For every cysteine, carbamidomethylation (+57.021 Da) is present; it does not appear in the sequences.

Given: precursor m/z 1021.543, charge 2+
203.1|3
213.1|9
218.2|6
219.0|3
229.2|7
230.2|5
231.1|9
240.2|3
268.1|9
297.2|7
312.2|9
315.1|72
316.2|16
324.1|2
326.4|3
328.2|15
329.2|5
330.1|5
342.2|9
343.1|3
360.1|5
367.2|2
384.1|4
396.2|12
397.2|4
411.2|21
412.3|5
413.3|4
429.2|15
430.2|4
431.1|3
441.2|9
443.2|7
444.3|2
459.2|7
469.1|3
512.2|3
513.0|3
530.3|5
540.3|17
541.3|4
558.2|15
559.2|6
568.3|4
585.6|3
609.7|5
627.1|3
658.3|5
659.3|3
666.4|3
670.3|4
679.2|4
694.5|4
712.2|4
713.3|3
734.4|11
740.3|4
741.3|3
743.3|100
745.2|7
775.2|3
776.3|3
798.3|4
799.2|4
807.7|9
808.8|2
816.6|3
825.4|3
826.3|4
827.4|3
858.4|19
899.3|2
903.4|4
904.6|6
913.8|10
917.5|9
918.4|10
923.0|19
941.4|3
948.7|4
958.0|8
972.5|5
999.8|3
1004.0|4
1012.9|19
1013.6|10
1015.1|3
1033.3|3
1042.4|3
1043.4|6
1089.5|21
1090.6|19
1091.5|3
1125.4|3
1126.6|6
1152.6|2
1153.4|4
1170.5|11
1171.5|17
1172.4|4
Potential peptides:
- VVETEPGIKGDTASGGTKPAK | 0.99
Modified residues: none; Elemental formula: C87H148N24O32; Calculated monoisotopic mass: 2041.0691 Da; Explained intensity: 47%; Protein: Elongation factor P (efp, P49778); Position in protein: 133-153; Organism: Bacillus subtilis
Peak assignments:
- 218.2: y2+
- 315.1: y3+
- 328.2: b3+
- 411.2: b4-H2O+
- 412.3: b4-H2O+ M+1
- 429.2: b4+
- 430.2: b4+ M+1
- 443.2: y4+
- 444.3: y4+ M+1
- 530.3: a5+
- 540.3: b5-H2O+
- 558.2: b5+
- 559.2: b5+ M+1
- 658.3: y7+
- 659.3: y7+ M+1
- 743.3: y16++
- 807.7: y17++
- 816.6: y9+
- 825.4: b8+
- 858.4: y18++
- 917.5: y10+
- 923.0: y19++
- 1089.5: y12+

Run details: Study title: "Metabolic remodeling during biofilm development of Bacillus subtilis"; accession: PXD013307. The origin of the sample is Bacillus subtilis subsp. subtilis NCIB 3610 = ATCC 6051 = DSM 10. Sample details: strain: NCIB 3610; material: pellicle biofilm cells; time: 32 h. Enzymatic digestion was performed using trypsin. Fragmentation was carried out by HCD. MS2 resolution: low (0.5 m/z tolerance).